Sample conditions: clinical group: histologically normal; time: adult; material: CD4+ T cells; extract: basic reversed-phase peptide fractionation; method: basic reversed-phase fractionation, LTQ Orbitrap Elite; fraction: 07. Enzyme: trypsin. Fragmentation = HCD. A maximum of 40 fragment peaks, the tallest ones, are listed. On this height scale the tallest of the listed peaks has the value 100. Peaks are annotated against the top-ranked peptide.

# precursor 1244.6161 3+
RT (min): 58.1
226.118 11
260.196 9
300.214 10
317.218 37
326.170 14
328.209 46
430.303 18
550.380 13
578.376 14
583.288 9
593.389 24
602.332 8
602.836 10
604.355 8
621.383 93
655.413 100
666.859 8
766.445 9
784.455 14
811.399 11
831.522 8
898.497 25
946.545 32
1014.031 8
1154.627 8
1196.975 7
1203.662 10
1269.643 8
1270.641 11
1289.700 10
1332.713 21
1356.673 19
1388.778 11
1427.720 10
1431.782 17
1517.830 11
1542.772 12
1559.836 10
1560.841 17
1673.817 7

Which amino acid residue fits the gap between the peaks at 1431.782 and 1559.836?
A residue mass of 128.059, that of glutamine (Q), matches the observed gap of 128.054.

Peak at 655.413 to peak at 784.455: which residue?
Delta = 129.042; match: glutamate (E) (residue mass 129.043).

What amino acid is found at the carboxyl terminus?
K (lysine).

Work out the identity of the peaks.
internal PQ at 226.12; y(2) at 260.20; a(2) at 300.21; y(3) at 317.22; internal PLD at 326.17; b(2) at 328.21; y(4) at 430.30; internal PLDWA at 583.29; a(5) at 593.39; b(10)^2+ at 602.33; b(10)^2+ isotope at 602.84; b(5)-NH3 at 604.36; b(5) at 621.38; y(6) at 655.41; b(11)^2+ at 666.86; y(7)-H2O at 766.45; y(7) at 784.46; b(7) at 831.52; y(8) at 898.50; b(8) at 946.55; y(10) at 1154.63; b(10) at 1203.66; y(11) at 1269.64; y(11) isotope at 1270.64; b(11) at 1332.71; y(12) at 1356.67; y(13) at 1427.72; b(12) at 1431.78; b(13) at 1559.84; b(13) isotope at 1560.84

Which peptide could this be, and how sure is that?
(+43.01)-RKPPVPLDWAEVQSQGEETNASDQQNEPQLGLK - almost certain, 98%

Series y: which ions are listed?
y2, y3, y4, y6, y7, y8, y10, y11, y12 and y13.

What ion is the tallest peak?
m/z 655.413 is identified as y(6), representing the last 6 residues (PQLGLK), charge 1+.

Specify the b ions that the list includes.
b2, b5, b7, b8, b10, b11, b12 and b13.